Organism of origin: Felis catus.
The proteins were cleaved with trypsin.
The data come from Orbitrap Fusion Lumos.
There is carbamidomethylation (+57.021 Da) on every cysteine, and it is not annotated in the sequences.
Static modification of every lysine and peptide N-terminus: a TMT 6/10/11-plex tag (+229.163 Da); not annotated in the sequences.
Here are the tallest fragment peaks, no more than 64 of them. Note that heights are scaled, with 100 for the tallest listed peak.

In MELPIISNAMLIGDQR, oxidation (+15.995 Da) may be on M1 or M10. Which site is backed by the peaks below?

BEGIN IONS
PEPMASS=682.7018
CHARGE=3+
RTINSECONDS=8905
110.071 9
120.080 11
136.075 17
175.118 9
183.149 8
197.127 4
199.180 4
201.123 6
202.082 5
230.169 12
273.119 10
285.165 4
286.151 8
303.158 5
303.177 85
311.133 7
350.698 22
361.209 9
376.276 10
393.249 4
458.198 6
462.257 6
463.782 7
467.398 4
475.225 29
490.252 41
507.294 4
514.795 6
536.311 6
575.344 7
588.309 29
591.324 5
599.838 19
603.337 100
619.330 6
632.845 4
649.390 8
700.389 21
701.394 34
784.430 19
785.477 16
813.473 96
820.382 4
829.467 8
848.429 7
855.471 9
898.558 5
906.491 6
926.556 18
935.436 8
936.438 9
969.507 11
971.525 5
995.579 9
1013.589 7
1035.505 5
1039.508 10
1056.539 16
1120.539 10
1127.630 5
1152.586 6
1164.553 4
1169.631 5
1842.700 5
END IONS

The site of modification is M10; the peptide is MELPIISNAM[Oxidation]LIGDQR. Ion(s) b2 at 490.252, b3 at 603.337 and b5 at 813.473: match for M10, no match for M1.

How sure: 99%
Peak identities:
y1 175.118
IS internal 201.123
SN internal 202.082
cleaved tag 230.169
SNA internal 273.119
y2-18 285.165
y2-17 286.151
y2 303.177
b1 361.209
y4-17 458.198
a2 462.257
y4 475.225
b2 490.252
a3 575.344
y5 588.309
b3 603.337
b4 700.389
y6 701.394
y7-64 784.430
a5 785.477
b5 813.473
y7 848.429
y8-64 855.471
a6 898.558
b6 926.556
y9-64 969.507
b7-18 995.579
b7 1013.589
y10-64 1056.539
y10 1120.539
b8 1127.630
y11-64 1169.631